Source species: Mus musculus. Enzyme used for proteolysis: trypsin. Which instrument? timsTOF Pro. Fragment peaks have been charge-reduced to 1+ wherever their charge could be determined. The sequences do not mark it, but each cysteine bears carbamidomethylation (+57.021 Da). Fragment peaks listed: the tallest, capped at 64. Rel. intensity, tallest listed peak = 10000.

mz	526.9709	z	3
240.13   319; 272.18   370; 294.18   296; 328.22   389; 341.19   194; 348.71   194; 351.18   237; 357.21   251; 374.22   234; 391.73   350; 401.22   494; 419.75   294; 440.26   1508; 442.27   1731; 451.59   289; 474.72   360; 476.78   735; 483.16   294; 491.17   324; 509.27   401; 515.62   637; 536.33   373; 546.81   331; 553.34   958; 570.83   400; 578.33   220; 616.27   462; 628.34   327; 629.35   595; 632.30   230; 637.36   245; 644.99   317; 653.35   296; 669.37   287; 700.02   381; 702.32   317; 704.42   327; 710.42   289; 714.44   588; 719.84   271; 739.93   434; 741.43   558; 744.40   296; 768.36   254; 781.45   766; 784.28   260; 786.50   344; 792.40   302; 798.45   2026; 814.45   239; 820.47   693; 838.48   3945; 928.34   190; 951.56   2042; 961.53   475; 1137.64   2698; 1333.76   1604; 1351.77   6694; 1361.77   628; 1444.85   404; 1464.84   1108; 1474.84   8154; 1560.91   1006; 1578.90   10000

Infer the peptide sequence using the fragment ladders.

Taking the precursor at m/z 526.9709 with its charge of 3+, we get a neutral mass of 1577.891 Da.

y ions: C-terminus first, starting mass water plus a proton (19.018):
y 341.19: +322.17 = a gap, not read here
y 440.26: +99.07 = V
y 553.34: +113.08 = L/I
y 781.45: +228.11 = maybe D + L/I, or E + V, or M + P; order not shown
y 838.48: +57.03 = G
y 951.56: +113.08 = L/I
y 1137.64: +186.08 = W
y 1351.77: +214.13 = maybe L/I + T; order not shown
y 1464.84: +113.07 = L/I
MH+ minus the last y ion: 114.06 = N

b ladder from the N-terminus, baseline proton = 1.007:
b 442.27: +441.26 = a gap, not read here
b 741.43: +299.16 = maybe L/I + W; order not shown
b 798.45: +57.02 = G

These singly charged ions give only part of the sequence: NL<214.13>WLG<228.11>LV<322.17>. Leu and Ile weigh the same, so both are written L.

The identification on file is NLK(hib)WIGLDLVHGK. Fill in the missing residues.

214.13: K(hib), 214.132 by calculation
228.11: LD, 228.111 by calculation
322.17: HGK, 322.175 by calculation
The whole peptide comes to 1577.893 Da, against 1577.891 measured.

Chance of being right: 90%
Peak assignments: precursor+ at 1578.90, y11+ at 1351.77, y8+ at 838.48, y10+ at 1137.64, y9+ at 951.56, b6+ at 798.45, b3+ at 442.27, y11-H2O+ at 1333.76, y4+ at 440.26, y12+ at 1464.84, y5+ at 553.34, y7+ at 781.45, y8-H2O+ at 820.47, b5+ at 741.43, internal K(hib)W at 401.22, internal LK(hib) at 328.22, y5-NH3+ at 536.33, y8++ at 419.75, y3+ at 341.19